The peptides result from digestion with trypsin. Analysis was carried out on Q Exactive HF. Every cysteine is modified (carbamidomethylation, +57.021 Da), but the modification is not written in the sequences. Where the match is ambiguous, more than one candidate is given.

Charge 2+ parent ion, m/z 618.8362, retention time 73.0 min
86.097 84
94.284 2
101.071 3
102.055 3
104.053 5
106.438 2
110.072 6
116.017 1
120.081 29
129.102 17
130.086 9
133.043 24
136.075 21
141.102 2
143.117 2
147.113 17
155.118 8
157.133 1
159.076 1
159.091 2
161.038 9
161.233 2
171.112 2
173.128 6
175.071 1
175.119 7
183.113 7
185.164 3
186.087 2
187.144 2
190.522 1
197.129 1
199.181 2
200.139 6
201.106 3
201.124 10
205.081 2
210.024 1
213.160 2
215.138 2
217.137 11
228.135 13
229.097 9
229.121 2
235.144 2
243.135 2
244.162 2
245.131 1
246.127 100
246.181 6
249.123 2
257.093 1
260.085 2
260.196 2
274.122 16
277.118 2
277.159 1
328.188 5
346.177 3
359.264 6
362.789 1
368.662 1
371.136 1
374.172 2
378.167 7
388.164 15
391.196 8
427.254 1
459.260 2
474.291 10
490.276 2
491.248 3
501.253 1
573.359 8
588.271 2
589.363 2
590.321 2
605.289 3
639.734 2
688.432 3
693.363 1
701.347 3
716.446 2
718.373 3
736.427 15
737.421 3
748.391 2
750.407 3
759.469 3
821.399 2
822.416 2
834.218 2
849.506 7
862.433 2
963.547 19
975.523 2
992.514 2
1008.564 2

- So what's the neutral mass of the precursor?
  Using (m/z − 1.00728) × 2, the mass is 1235.658 Da.

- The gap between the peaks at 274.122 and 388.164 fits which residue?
  Observed 114.042, residue mass 114.043, matched to asparagine (N).

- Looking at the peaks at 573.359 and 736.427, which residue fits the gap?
  For a gap of 163.068, the match is tyrosine (Y), with residue mass 163.063.

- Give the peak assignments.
  147.113 -> y1 +K | 246.181 -> y2 +V | 359.264 -> y3 +L | 474.291 -> y4 +D | 573.359 -> y5 +V | 736.427 -> y6 +Y | 849.506 -> y7 +L | 963.547 -> y8 +N | 274.122 -> b2 +CI | 388.164 -> b3 +N | 501.253 -> b4 +L | 129.102 -> y1-H2O | 130.086 -> y1-NH3 | 371.136 -> b3-NH3 | 133.043 -> a1 | 246.127 -> a2 | 185.164 -> internal LV-CO | 200.139 -> internal IN-CO | 213.160 -> internal LV | 228.135 -> internal IN | 328.188 -> internal VDL | 378.167 -> internal YVD | 391.196 -> internal NLY | 427.254 -> internal VDLV | 491.248 -> internal LYVD | 86.097 -> Imm-L/I | 136.075 -> Imm-Y

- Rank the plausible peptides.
  #1 CINLYVDLVK | confident